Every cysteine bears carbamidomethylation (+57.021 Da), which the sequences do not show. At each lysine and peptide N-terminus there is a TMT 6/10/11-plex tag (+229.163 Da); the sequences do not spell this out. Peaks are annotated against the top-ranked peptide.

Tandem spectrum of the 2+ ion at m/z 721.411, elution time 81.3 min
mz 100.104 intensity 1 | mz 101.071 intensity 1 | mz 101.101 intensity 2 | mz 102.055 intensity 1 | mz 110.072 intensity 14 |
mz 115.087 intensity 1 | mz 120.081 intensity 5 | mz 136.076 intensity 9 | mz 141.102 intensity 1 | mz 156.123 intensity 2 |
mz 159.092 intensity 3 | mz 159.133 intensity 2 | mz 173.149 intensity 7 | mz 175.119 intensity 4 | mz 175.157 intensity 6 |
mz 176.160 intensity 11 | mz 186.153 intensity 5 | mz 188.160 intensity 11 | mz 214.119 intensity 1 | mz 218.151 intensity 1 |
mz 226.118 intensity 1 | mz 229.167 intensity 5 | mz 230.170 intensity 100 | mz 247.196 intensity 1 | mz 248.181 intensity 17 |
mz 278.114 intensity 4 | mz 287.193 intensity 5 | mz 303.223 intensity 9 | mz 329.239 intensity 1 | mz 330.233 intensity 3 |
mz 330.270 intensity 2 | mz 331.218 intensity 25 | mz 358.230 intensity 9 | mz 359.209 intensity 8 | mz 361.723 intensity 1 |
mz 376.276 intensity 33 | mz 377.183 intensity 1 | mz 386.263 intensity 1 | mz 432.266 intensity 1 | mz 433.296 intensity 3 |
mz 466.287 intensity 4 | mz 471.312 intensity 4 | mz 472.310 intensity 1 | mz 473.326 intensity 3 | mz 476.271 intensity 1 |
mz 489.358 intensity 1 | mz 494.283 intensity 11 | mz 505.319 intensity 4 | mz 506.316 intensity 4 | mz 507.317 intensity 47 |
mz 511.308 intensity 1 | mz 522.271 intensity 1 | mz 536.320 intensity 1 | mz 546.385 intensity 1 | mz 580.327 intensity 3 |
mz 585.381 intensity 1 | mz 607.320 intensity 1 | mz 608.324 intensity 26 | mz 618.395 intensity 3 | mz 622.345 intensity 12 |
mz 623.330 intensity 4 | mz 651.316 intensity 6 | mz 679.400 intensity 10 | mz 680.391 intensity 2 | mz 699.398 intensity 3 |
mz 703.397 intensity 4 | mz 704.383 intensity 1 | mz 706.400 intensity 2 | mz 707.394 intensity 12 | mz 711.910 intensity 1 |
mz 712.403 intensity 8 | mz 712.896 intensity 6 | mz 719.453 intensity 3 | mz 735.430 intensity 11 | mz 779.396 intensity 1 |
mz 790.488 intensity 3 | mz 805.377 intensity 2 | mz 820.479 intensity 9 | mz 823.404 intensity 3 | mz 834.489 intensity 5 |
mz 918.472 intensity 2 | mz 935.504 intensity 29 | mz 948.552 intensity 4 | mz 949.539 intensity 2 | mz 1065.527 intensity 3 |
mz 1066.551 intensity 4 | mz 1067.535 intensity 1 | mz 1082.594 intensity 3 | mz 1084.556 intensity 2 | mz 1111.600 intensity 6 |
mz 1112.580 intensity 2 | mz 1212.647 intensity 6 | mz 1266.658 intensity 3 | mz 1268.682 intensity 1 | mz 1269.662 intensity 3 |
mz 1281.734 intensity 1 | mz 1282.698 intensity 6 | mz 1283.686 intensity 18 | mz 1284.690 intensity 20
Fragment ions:
376.276	y1 +K
507.317	y2 +M
622.345	y3 +D
735.430	y4 +L
834.489	y5 +V
1111.600	y7 +YN
331.218	b1 +T
494.283	b2 +Y
608.324	b3 +N
707.394	b4 +V
820.479	b5 +L
935.504	b6 +D
1066.551	b7 +M
359.209	y4-H2O^2+
476.271	b2-H2O
918.472	b6-NH3
303.223	a1
466.287	a2
580.327	a3
679.400	a4
712.403	prec-H2O^2+
712.896	prec-NH3^2+
214.119	int NV
278.114	int YN
377.183	int YNV
136.076	imm(Y)
230.170	intact tag
Proposed sequence: TYNVLDMK, almost certain
Elemental formula: C59[13C]8H110N12[15N]2O18S | Share of listed intensity explained: 60% | Cleavages seen: 7 of 7 | Source protein: C4a anaphylatoxin (A0ABI7YU38) | Protein positions: 1487-1494 | Species: Felis catus | Order taken from the database: none

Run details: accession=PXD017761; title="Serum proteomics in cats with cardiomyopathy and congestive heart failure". Sample source (organism): Felis catus. Digested with trypsin. What were the spectra measured on? Q Exactive.